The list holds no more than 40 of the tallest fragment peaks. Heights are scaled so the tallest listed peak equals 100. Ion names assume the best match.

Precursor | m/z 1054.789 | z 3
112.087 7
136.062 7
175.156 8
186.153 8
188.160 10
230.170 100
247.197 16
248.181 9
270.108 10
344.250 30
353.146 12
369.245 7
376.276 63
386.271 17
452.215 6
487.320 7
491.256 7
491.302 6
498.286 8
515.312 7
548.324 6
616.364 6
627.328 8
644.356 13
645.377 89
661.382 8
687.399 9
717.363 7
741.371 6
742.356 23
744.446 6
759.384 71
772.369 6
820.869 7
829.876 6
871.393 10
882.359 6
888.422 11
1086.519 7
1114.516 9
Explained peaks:
- tag ion, 230.170
- y4, 645.377
- b4, 759.384
- y1, 376.276
- b4-NH3, 742.356
- b1, 386.271
- b3, 644.356
- b5, 888.422
- b5-NH3, 871.393
- internal PGD, 270.108
- b7, 1114.516
- b2-NH3, 498.286
- b3-NH3, 627.328
- b2, 515.312
- immonium R-NH3, 112.087
- b12-H2O^2+, 820.869
- a7, 1086.519
- a2, 487.320
- b12^2+, 829.876
- y3, 548.324
- a3, 616.364
- y5, 744.446
- y2, 491.302
- b4-H2O, 741.371
- y14^2+, 882.359
- b11^2+, 772.369
Leading candidate: (tmt)-REEDEPEERSGDET(ph)PGS(ph)EVPGDK(tmt)
Confidence: medium
Competing matches: (tmt)-REEDEPEERS(ph)GDET(ph)PGSEVPGDK(tmt) (very low); (tmt)-REEDEPEERS(ph)GDETPGS(ph)EVPGDK(tmt) (very low)
Neutral mass: 3161.345 Da

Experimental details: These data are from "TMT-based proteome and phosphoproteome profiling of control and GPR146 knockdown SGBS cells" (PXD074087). The material is from Homo sapiens. Sample details: strain: SGBS; material: preadipocyte cells; extract: TiO2-enriched phosphopeptides; multiplexed conditions: control and GPR146 knockdown, 3 replicates each. Digestion enzyme: trypsin. Precursors were fragmented using HCD; instrument: Orbitrap Fusion Lumos.